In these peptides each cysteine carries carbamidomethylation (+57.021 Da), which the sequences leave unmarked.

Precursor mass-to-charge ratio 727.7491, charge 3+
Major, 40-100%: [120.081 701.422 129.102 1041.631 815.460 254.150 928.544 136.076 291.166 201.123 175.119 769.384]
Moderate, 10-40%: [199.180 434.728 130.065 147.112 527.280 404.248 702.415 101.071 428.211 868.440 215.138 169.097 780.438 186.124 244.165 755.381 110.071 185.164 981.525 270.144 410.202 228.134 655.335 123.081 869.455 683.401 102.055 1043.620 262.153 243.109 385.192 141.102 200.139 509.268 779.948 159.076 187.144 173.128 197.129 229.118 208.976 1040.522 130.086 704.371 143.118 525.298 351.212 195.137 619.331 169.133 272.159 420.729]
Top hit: ASIPATSAVQNVLINPSLIGSK via the M+1 peak [high, 90%]
Calculated monoisotopic mass: 2179.2212 Da
Share of listed intensity explained: 45%
Measured neutral mass: 2180.225 Da (M+1 peak)
Ion assignments:
ion	m/z
imm(Q)	101.071
y1-H2O	129.102
y1-NH3	130.086
y1	147.112
b2	159.076
a3	244.165
b3-H2O	254.150
internal-PAT	270.144
b3	272.159
y3	291.166
y7²⁺	351.212
y4	404.248
internal-PATSA	428.211
internal-PATSAV	527.280
y7-H2O	683.401
y7	701.422
y8	815.460
y9	928.544
b11	1040.522
y10	1041.631

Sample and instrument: Derived from Homo sapiens. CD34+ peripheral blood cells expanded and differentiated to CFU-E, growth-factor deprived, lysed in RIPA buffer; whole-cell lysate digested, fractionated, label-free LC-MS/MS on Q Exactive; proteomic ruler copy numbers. Sample conditions: strain: primary erythroid progenitor (CFU-E) cells; material: whole cell lysate; clinical group: healthy donor; treatment: unstimulated, growth factor deprived; method: label-free LC-MS/MS, Q Exactive. Proteolysis: trypsin. Fragmentation = HCD.